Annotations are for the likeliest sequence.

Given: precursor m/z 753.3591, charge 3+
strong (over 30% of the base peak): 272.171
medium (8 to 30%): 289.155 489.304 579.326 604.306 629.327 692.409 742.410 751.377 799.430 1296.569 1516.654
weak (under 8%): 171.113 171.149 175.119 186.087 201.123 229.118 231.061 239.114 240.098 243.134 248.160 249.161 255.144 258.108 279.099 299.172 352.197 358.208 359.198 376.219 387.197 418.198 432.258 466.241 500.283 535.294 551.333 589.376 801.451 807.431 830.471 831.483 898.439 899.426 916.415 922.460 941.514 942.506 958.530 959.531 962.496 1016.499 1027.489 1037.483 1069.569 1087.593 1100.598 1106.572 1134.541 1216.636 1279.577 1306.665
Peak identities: {"272.171": "y2", "799.430": "y7", "629.327": "y5", "1296.569": "b12", "579.326": "b5", "1516.654": "b14", "692.409": "b6", "742.410": "y6", "962.496": "y8", "175.119": "y1", "922.460": "b8", "239.114": "b2", "807.431": "b7", "1037.483": "b9", "466.241": "b4", "352.197": "b3", "243.134": "int(IE)", "229.118": "int(LD)", "500.283": "y4", "231.061": "int(DD)", "255.144": "y2-NH3", "1134.541": "y10", "551.333": "a5", "201.123": "int(LD-CO)", "387.197": "y3", "279.099": "int(DY)", "171.113": "int(GI)"}
Proposed peptide: THLNLLDDDSGDYGIEIDPR (0.99)
PTMs: none | Elemental formula: C96H148N26O37 | Calculated monoisotopic mass: 2257.0499 Da | Precursor mass error: +2.5 ppm | Explained intensity: 65% | Bond coverage: 17 of 19 | Measured neutral mass: 2257.055 Da | Order taken from the database: T1-H2, G11-D12

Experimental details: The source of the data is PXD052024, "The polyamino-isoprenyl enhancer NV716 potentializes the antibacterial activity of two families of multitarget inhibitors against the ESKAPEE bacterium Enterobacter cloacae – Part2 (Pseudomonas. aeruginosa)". Taxon: Pseudomonas aeruginosa BWHPSA046. Lysate (1 mg/mL) incubated with CyC32yne 200 µM or DMSO overnight; click reaction with desthiobiotin-PEG3-azide; acetone precipitation; streptavidin enrichment; in-gel trypsin digestion; nanoLC-MS/MS on Q Exactive Plus (HCD). Sample conditions: strain: PAO1; material: total cell lysate; extract: streptavidin enrichment of desthiobiotin-clicked proteins. Proteolytic enzyme: trypsin. Which instrument? Q Exactive Plus. Note that fragments of known charge are reported as if singly charged.